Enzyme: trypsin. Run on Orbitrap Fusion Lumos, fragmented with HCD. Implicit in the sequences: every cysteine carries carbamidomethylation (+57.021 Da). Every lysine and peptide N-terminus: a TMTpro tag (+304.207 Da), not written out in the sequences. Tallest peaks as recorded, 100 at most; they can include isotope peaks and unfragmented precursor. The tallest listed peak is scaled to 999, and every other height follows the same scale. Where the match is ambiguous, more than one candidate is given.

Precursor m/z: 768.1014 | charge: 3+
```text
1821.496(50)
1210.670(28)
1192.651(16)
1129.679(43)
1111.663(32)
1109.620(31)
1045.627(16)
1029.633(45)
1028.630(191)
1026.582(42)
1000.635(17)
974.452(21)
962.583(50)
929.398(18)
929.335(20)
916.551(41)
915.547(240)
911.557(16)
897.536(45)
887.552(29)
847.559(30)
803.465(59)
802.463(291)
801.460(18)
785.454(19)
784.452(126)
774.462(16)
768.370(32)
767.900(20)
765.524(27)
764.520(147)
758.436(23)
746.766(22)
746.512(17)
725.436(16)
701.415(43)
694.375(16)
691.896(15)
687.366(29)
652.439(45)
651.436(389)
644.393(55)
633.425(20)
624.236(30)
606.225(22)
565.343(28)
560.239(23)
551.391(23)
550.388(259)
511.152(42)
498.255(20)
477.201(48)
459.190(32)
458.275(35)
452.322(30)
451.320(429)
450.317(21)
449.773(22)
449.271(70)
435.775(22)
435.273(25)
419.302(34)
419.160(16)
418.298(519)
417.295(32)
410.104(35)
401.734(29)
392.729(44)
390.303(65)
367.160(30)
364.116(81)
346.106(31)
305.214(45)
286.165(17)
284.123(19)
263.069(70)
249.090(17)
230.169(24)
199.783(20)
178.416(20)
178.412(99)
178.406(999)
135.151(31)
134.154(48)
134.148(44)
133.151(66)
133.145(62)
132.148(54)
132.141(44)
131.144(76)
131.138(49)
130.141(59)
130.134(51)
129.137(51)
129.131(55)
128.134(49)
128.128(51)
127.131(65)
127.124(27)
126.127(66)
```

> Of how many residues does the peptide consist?
Residue count: 15.

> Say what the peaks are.
418.298	b1
451.320	y1
651.436	y3
802.463	b5
550.388	y2
915.547	b6
1028.630	b7
764.520	y4
784.452	b5-H2O
364.116	internal TM[+15.9949]D
131.144	tag reporter
263.069	internal M[+15.9949]D
126.127	tag reporter
133.151	tag reporter
390.303	a1
127.131	tag reporter
133.145	tag reporter
130.141	tag reporter
803.465	b5 13C
129.131	tag reporter
644.393	b3
132.148	tag reporter
130.134	tag reporter
128.128	tag reporter
129.137	tag reporter
962.583	y6-CH4SO
131.138	tag reporter
128.134	tag reporter
134.154	tag reporter
477.201	internal LTM[+15.9949]D
652.439	y3 13C
897.536	b6-H2O
1029.633	b7 13C
305.214	tag ion
132.141	tag reporter
134.148	tag reporter
1129.679	b8
701.415	b4
1026.582	y6
511.152	internal TM[+15.9949]DM[+15.9949]
916.551	b6 13C
410.104	internal M[+15.9949]DM[+15.9949]
419.302	b1 13C
1111.663	b8-H2O
1109.620	y7-CH4SO
346.106	internal TM[+15.9949]D-H2O
135.151	tag reporter
452.322	y1 13C
847.559	y5-CH4SO
887.552	a6
1210.670	y8-CH4SO
765.524	y4 13C
127.124	tag reporter
551.391	y2 13C
746.766	precursor-CH4SO 3+
498.255	internal PEGTI
633.425	y3-H2O
785.454	b5-H2O 13C
284.123	internal PEG
1000.635	a7
249.090	internal TM[+15.9949]
746.512	y4-H2O
911.557	y5
694.375	y9 2+

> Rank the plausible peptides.
IPEGTILTM[+15.9949]DM[+15.9949]LTVK (99%)